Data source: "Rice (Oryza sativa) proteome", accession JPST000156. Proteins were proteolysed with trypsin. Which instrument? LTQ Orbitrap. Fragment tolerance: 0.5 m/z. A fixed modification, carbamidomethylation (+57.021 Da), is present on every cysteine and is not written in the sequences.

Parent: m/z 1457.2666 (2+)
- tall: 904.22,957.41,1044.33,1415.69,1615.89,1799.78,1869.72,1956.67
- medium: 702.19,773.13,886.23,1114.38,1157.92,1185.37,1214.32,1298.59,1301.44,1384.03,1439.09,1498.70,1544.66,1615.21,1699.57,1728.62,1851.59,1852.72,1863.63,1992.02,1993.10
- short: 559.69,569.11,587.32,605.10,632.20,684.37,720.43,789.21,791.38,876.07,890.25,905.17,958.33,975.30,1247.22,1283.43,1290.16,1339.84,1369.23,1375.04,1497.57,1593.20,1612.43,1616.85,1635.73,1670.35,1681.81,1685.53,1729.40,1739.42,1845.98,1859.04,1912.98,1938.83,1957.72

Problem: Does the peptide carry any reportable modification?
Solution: No, none.

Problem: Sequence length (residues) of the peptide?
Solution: 29 residues in total.

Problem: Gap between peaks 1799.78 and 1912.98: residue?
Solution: The gap is 113.20, which matches leucine or isoleucine (L/I), residue mass 113.08.

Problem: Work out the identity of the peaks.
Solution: b(6) = 605.10; y(6) = 632.20; b(7)-H2O = 702.19; b(8)-H2O or y(15)^2 = 773.13; b(8) = 791.38; b(9)-H2O = 886.23; b(9) = 904.22; b(9) M+1 = 905.17; y(9) = 957.41; y(9) M+1 = 958.33; y(10) = 1044.33; b(11) = 1114.38; b(12) = 1185.37; y(12) = 1214.32; y(25)^2 = 1247.22; y(13)-H2O = 1283.43; b(13) = 1298.59; y(13) = 1301.44; y(14) = 1415.69; b(15) = 1498.70; y(15) = 1544.66; b(16) = 1612.43; y(16) = 1615.89; y(16) M+1 = 1616.85; b(17)-H2O = 1681.81; b(17) = 1699.57; y(17) = 1728.62; y(18) = 1799.78; b(19)-H2O = 1851.59; b(19)-NH3 = 1852.72; b(19) = 1869.72; y(19) = 1912.98; b(20)-H2O = 1938.83; b(20) = 1956.67; b(20) M+1 = 1957.72

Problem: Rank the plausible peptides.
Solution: SFADALDAIPLALAENSGLSPIDTLTAVK
Estimated probability: 0.99
Next best: -

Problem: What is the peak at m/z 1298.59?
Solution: You are looking at b(13) at m/z 1298.59, which corresponds to the first 13 residues (SFADALDAIPLAL), charge 1+.

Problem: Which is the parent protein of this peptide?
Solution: T-complex protein 1 subunit epsilon (Os06g0562600, Q0DBI3), residues 446 to 474; the same sequence is also encoded elsewhere (other genes: 1).

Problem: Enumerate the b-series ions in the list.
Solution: b6, b8, b9, b11, b12, b13, b15, b16, b17, b19 and b20.

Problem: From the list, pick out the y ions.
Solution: y6, y9, y10, y12, y13, y14, y15, y16, y17, y18, y19 and y25.